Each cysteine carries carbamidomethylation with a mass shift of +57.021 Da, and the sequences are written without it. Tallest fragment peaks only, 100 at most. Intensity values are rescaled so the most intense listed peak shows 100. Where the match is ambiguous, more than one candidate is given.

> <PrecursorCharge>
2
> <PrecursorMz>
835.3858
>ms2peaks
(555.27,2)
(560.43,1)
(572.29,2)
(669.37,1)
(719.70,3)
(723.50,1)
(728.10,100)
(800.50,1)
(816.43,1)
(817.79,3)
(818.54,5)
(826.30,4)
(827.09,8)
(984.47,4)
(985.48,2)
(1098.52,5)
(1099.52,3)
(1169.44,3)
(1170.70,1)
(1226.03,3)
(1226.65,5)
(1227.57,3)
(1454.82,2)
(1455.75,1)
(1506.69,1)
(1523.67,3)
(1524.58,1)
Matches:
1. TNPMGANFNYQDAVK, 99%
PTMs: none
Formula: C72H108N20O24S
Precursor error: +0.3 ppm
Matched intensity: 81%
Bond coverage: 6 of 14
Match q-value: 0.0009
Protein match: Catalase-peroxidase (katG, B1XK45)
Neutral mass: 1668.757 Da
Order not fixed by the main ion series: T1-N2, P3-M4, F8-V14
Peak identities: b6-NH3 at 555.27, b6 at 572.29, y13^2+ at 728.10, parent-H2O^2+ at 826.30, y8 at 984.47, y8 isotope at 985.48, y9 at 1098.52, y9 isotope at 1099.52, y10 at 1169.44, y11 at 1226.65, y11 isotope at 1227.57, b14-NH3 at 1506.69, b14 at 1523.67, b14 isotope at 1524.58

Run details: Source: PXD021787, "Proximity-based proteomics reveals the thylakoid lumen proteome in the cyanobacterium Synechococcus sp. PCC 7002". Species listed for the study: Synechococcus sp. and Picosynechococcus sp. PCC 7002. Sample details: strain: PCC 7002; material: cells; medium: A+ medium, 37 °C, continuous light; treatment: biotin-phenol 2.5 mM 30 min then H2O2 10 mM 1 min (APEX2 labelling); extract: streptavidin enrichment of biotinylated proteins, on-bead trypsin digest. enzyme=trypsin. MS/MS acquired on Q Exactive HF-X. Fragment masses are of low resolution, good to about 0.5 m/z.